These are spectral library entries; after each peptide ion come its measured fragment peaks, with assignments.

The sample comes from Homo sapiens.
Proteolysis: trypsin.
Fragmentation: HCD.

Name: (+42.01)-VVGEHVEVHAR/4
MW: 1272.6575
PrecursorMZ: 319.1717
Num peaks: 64
102.05 4 imm(E)
110.07 50 imm(H)
112.09 2 imm(R-NH3)
114.09 100 a1
129.10 3 internal VG-CO
141.07 3
157.10 2 internal VG
159.08 8 internal GE-CO
175.12 8 y1
187.07 2 internal GE
192.11 17 y3²⁺
201.12 3 internal VE-CO
209.14 6 internal HV-CO
213.16 11 a2
214.17 2
219.05 1
229.12 3 internal VE
237.13 6 internal HV
241.15 4 b2
241.64 10 y4²⁺
246.16 26 y2
249.10 2 internal EH-H2O
267.11 3 internal EH
268.65 2
282.64 3 b5²⁺
283.16 21 y7³⁺
287.65 2
296.13 2
297.16 6 y5-H2O²⁺
298.18 3 b3
306.12 3 internal GEH-H2O
306.17 4 y5²⁺
322.19 2
324.13 15 internal GEH
333.50 3
339.17 4
345.18 29 y9³⁺
348.16 2
355.70 8 y6²⁺
366.18 3 internal EHV
378.20 10 y10³⁺
383.21 20 y3
395.21 4
396.69 2 b7²⁺
409.22 3
423.20 6 internal VGEH
424.23 30 y7²⁺
434.78 2
479.74 4 y8-H2O²⁺
482.28 13 y4
488.75 3 y8²⁺
496.25 4
499.74 4
508.26 3 y9-H2O²⁺
517.26 40 y9²⁺
522.26 2
552.24 7
564.28 3 b5
593.32 2 y5-H2O
611.32 27 y5
651.31 7
710.39 21 y6
847.46 3 y7
848.10 2
Certainty: confident

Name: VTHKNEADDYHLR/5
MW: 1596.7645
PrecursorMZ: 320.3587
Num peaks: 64
110.07 46 imm(H)
129.10 4
136.08 55 imm(Y)
149.02 11
156.14 6
166.06 4
173.13 4 a2
175.12 42 y1
185.06 12
195.09 15
213.11 3
213.13 86 y3²⁺
221.10 3 internal TH-H2O
222.09 4
223.61 11
230.01 9
239.11 27 internal TH
251.10 13
251.15 7 internal HL
251.47 4
254.14 7
267.64 8
271.18 7 y2-NH3
273.13 4 internal YH-CO
274.13 12
275.01 7
276.65 4
277.15 10
284.10 10
286.15 11 y4-NH3²⁺
288.20 94 y2
288.23 4
291.65 4
294.67 100 y4²⁺
296.65 3
301.13 23 internal YH
304.66 7
305.65 4
309.65 10
318.17 25
318.66 20
327.17 31
334.66 4
341.17 4
350.17 8
350.42 7
352.18 22 y5²⁺
366.68 3
370.93 4
371.18 14
371.43 8
375.43 15
375.68 11
400.69 7 y6-H2O²⁺
409.69 30 y6²⁺
420.87 3 y10³⁺
425.26 72 y3
447.19 3
456.19 4
466.56 8 y11³⁺
481.25 3 internal THKN
588.33 21 y4
818.37 3 y6
1531.19 3
Certainty: confident

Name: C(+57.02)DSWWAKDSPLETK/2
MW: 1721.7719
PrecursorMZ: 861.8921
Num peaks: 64
101.07 10
110.07 12
120.08 11
129.10 23 y1-H2O
130.07 34
130.09 11 y1-NH3
133.04 8 a1
133.13 12
136.08 8
137.12 15
147.11 23 y1
155.13 9
159.09 39 imm(W)
170.06 16
212.15 12
216.10 15
243.11 8
248.16 48 y2
276.06 28 b2
284.10 9
299.17 10
328.12 12
340.19 10 internal PLE
344.16 10
345.09 13 b3-H2O
359.19 12 y3-H2O
363.10 44 b3
377.20 11 y3
384.15 17
401.18 38
469.24 9
486.27 19
496.25 9
497.23 12
514.26 18
521.18 14 a4
531.17 18 b4-H2O
549.18 13 b4
587.34 20 y5
591.32 9
674.37 30 y6
707.26 10 a5
724.36 25 y12²⁺
735.25 8 b5
737.89 21
738.39 25
741.37 8
789.40 24 y7
852.88 16
853.38 20 prec-NH3²⁺
884.47 13
917.49 29 y8
985.53 9
988.53 51 y9
1049.40 9
1136.44 11 b9
1174.61 42 y10
1204.57 7
1207.63 49
1211.62 100
1360.68 10 y11
1379.71 7
1381.71 9
1475.61 8
Certainty: confident